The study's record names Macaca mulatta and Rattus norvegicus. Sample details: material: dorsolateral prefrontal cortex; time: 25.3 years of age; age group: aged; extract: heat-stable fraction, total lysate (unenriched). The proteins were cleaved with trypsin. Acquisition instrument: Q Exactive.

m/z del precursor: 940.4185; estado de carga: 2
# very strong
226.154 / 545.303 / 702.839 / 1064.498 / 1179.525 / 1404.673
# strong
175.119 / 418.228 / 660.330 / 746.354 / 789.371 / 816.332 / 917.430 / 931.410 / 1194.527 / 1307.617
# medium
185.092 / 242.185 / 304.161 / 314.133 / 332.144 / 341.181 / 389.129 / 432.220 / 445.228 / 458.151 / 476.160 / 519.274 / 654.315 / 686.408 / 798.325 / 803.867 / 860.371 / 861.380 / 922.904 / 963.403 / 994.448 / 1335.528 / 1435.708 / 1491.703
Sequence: GTDDSPKDFQEDLQER
Match confidence: 0.99
Other possibilities: none found
Modifications: none
Elemental formula: C77H118N22O33
Explained intensity: 83%
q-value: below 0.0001
Protein: Transcription elongation factor A like 6 (TCEAL6, F6V1R2)
Protein positions: 117-132
Measured neutral mass: 1878.822 Da
Order taken from the database: G1-T2
Labelled peaks:
| m/z | ion |
|---|---|
| 175.12 | y1 |
| 304.16 | y2 |
| 432.22 | y3 |
| 545.30 | y4 |
| 660.33 | y5 |
| 789.37 | y6 |
| 917.43 | y7 |
| 1064.50 | y8 |
| 1179.53 | y9 |
| 1307.62 | y10 |
| 654.32 | y10++ |
| 1404.67 | y11 |
| 702.84 | y11++ |
| 1491.70 | y12 |
| 746.35 | y12++ |
| 803.87 | y13++ |
| 861.38 | y14++ |
| 389.13 | b4 |
| 476.16 | b5 |
| 816.33 | b8 |
| 963.40 | b9 |
| 1335.53 | b12 |
| 458.15 | b5-H2O |
| 798.33 | b8-H2O |
| 931.41 | p-H2O++ |
| 185.09 | int(SP) |
| 226.15 | int(PK) |
| 341.18 | int(PKD) |
Probable co-eluting peptide: TTELKLEATQDMTPSSK/2 at m/z 940.47, with b3 332.14, y4 418.23, b4 445.23, y5 519.27, b6 686.41, y9 994.45, y11 1194.53, y13 1435.71